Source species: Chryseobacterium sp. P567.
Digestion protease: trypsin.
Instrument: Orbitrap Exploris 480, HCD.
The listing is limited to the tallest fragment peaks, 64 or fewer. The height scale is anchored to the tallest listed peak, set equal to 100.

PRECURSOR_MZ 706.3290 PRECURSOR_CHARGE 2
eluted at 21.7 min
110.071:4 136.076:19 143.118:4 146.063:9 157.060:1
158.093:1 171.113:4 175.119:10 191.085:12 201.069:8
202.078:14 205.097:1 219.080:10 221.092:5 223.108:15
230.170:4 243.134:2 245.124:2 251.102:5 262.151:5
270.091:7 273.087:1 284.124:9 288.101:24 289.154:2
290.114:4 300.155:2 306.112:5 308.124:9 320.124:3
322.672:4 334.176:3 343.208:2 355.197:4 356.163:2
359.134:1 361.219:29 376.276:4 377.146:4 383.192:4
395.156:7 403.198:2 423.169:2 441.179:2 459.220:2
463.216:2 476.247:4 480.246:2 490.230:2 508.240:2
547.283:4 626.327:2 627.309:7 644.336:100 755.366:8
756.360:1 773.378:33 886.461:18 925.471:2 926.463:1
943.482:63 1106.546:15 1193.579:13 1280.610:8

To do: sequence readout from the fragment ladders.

The precursor, m/z 706.3290 with charge state 2+, has neutral mass 1410.643 Da.

y series from the C-terminal end, starting value H2O + H+ (19.018):
y1 175.119: +156.101 = R
y2 262.151: +87.032 = S
y3 361.219: +99.068 = V
y4 476.247: +115.028 = D
y5 547.283: +71.036 = A
y6 644.336: +97.053 = P
y7 773.378: +129.042 = E
y8 886.461: +113.083 = L/I
y9 943.482: +57.021 = G
y10 1106.546: +163.064 = Y
y11 1193.579: +87.033 = S
y12 1280.610: +87.031 = S
The gap from the last y ion to the whole peptide (MH+) is 131.04, which corresponds to M

b series from the N-terminal end, starting value H+ (1.007):
b2 219.080: +218.073 = a gap that may be A + M(+15.99), or M + S (this step gives no order)
b3 306.112: +87.032 = S

MSSYGLEPADVSR is the matched peptide, and its calculated mass is 1410.645 Da. These steps cannot tell L from I.

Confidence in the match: very high
Peak identities: 175.12 = y1 +R, 262.15 = y2 +S, 361.22 = y3 +V, 476.25 = y4 +D, 547.28 = y5 +A, 644.34 = y6 +P, 322.67 = y6²⁺, 773.38 = y7 +E, 886.46 = y8 +L, 943.48 = y9 +G, 1106.55 = y10 +Y, 1193.58 = y11 +S, 1280.61 = y12 +S, 219.08 = b2 +MS, 306.11 = b3 +S, 158.09 = y1-NH3, 245.12 = y2-NH3, 343.21 = y3-H2O, 459.22 = y4-NH3, 626.33 = y6-H2O, 627.31 = y6-NH3, 755.37 = y7-H2O, 925.47 = y9-H2O, 926.46 = y9-NH3, 201.07 = b2-H2O, 288.10 = b3-H2O, 191.09 = a2, 143.12 = int. GL-CO, 171.11 = int. GL, 221.09 = int. YG, 223.11 = int. SY-CO, 243.13 = int. LE, 251.10 = int. SY, 284.12 = int. PAD, 290.11 = int. SYG-H2O, 300.16 = int. GLE, 308.12 = int. SYG, 334.18 = int. YGL, 383.19 = int. PADV, 395.16 = int. SSYG, 463.22 = int. YGLE, 136.08 = Imm-Y